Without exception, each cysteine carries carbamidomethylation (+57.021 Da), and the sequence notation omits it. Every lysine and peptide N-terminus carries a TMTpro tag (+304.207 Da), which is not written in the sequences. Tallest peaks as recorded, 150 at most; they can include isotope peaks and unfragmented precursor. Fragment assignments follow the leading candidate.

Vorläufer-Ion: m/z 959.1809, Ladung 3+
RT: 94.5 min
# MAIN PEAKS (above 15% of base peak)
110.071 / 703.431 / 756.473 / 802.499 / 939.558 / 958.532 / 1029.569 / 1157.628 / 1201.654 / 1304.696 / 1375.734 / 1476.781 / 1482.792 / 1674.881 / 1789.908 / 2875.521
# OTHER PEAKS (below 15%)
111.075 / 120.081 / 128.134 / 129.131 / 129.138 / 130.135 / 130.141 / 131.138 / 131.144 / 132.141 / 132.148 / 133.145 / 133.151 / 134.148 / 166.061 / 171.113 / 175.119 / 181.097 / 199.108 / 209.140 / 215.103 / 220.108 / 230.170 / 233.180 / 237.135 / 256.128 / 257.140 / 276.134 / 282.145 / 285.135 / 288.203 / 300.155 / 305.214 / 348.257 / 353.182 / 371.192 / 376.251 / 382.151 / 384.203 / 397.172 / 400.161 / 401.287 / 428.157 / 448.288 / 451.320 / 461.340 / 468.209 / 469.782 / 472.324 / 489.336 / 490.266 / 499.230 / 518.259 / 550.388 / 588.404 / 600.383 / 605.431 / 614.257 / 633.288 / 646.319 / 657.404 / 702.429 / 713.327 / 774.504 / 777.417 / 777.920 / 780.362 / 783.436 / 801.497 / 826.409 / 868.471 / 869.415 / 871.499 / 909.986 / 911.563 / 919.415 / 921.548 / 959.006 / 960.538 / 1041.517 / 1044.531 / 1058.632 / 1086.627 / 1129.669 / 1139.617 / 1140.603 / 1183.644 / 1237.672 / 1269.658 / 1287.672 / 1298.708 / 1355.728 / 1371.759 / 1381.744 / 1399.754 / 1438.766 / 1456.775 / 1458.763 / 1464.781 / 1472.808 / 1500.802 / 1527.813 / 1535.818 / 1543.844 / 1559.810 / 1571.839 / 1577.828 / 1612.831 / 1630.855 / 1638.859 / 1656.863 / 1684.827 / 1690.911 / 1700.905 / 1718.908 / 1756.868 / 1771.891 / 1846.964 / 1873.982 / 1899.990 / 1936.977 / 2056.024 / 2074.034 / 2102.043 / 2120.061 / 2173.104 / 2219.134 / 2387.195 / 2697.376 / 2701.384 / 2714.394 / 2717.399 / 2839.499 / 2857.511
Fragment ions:
175.12  y1 +R
288.20  y2 +L
401.29  y3 +L
472.32  y4 +A
600.38  y5 +Q
657.40  y6 +G
756.47  y7 +V
871.50  y8 +D
1029.57  y10 +AS
1157.63  y11 +Q
1304.70  y12 +F
1375.73  y13 +A
1476.78  y14 +T
1577.83  y15 +T
1674.88  y16 +P
1789.91  y17 +D
1936.98  y18 +F
2074.03  y19 +H
2173.10  y20 +V
2387.20  y22 +VD
376.25  b1 +A
489.34  b2 +I
588.40  b3 +V
703.43  b4 +D
802.50  b5 +V
939.56  b6 +H
1086.63  b7 +F
1201.65  b8 +D
1298.71  b9 +P
1399.75  b10 +T
1500.80  b11 +T
1571.84  b12 +A
1718.91  b13 +F
1846.96  b14 +Q
2120.06  b17 +ASD
2219.13  b18 +V
1139.62  y11-H2O
1140.60  y11-NH3
1287.67  y12-NH3
1458.76  y14-H2O
1559.81  y15-H2O
1656.86  y16-H2O
1771.89  y17-H2O
2056.02  y19-H2O
921.55  b6-H2O
1183.64  b8-H2O
1381.74  b10-H2O
1482.79  b11-H2O
777.42  b12-H2O^2
1700.91  b13-H2O
1899.99  b15-H2O
2102.04  b17-H2O
348.26  a1
461.34  a2
774.50  a5
911.56  a6
1058.63  a7
1371.76  a10
1472.81  a11
1543.84  a12
1690.91  a13
2875.52  precursor
171.11  PT-CO internal
181.10  PT-H2O internal
199.11  PT internal
209.14  VH-CO internal
215.10  VD internal
237.14  VH internal
257.14  HF-CO internal
276.13  FQ internal
282.15  PTT-H2O internal
285.14  HF internal
300.16  PTT internal
371.19  PTTA internal
384.20  VHF internal
400.16  HFD internal
499.23  DVHF internal
518.26  PTTAF internal
646.32  PTTAFQ internal
110.07  imm(H)
120.08  imm(F)
305.21  tag ion
128.13  reporter ion
129.13  reporter ion
129.14  reporter ion
130.14  reporter ion
130.14  reporter ion
131.14  reporter ion
131.14  reporter ion
132.14  reporter ion
132.15  reporter ion
133.15  reporter ion
133.15  reporter ion
134.15  reporter ion
111.08  imm(H)+i
777.92  b12-H2O^2+i
Peptide call: AIVDVHFDPTTAFQASDVGQALLR
Assignment confidence: confident, 99%
Could also be: n/a
Modifications: only the fixed ones; Chemical formula: C123[13C]7H204N32[15N]2O39; Calculated mass: 2874.5200 Da; Error: +0.3 ppm; Explained intensity: 88%; Bond coverage: 22 of 23; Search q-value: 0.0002; Protein: Agrin (Agrn, P25304); Protein positions: 1095-1118; Taxon: Rattus norvegicus; Neutral mass: 2874.521 Da; Stretches of unproven order: A15-S16

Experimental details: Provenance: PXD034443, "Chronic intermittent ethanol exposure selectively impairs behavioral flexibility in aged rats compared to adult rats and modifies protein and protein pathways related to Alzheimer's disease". Sample: Rattus norvegicus. Sample details: material: hippocampus; time: aged (70 weeks old at start); tmt mix: ethanol gavage and water gavage rats; fraction: 6. enzyme=trypsin. For these measurements the instrument was Q Exactive HF.